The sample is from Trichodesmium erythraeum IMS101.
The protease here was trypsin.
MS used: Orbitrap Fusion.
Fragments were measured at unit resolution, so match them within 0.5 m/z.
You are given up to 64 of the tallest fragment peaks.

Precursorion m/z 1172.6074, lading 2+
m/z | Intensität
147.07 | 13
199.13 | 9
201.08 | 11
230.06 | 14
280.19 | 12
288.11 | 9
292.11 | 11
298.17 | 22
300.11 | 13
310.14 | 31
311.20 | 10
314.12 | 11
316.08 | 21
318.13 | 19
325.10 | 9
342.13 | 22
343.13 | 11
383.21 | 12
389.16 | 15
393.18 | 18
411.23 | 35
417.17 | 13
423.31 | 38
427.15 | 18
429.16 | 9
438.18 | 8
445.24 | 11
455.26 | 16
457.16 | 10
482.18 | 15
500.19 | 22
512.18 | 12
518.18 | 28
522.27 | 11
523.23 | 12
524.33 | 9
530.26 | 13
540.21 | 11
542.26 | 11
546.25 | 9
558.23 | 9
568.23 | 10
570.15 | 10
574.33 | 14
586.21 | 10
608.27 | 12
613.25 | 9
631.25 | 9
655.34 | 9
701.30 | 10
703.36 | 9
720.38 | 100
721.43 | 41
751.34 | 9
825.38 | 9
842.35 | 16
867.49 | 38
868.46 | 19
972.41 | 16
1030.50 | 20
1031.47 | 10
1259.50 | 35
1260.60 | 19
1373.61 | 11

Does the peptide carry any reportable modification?
Nope.

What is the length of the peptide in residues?
20 residues in total.

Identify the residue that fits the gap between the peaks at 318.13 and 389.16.
A gap of 71.03 fits alanine (A), residue mass 71.04.

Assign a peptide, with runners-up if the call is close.
TTDAEINNLITQYFPTVIYK
Chance of being right: 99%

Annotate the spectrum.
147.07 y1, 310.14 y2, 423.31 y3, 522.27 y4, 720.38 y6, 867.49 y7, 1030.50 y8, 1259.50 y10, 318.13 b3, 389.16 b4, 518.18 b5, 631.25 b6, 972.41 b9, 292.11 y2-H2O, 703.36 y6-NH3, 300.11 b3-H2O, 500.19 b5-H2O, 613.25 b6-H2O, 842.35 b8-NH3, 721.43 y6 13C, 868.46 y7 13C, 1031.47 y8 13C, 1260.60 y10 13C

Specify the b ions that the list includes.
b3, b4, b5, b6 and b9.

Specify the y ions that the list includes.
y1, y2, y3, y4, y6, y7, y8 and y10.

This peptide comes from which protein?
Spermatogenesis-associated protein 20-like TRX domain-containing protein (Tery_0863, Q117Q5), residues 633 to 652.

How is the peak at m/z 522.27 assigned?
Ion y4 is the peak at m/z 522.27: the last 4 residues (VIYK), charge 1+.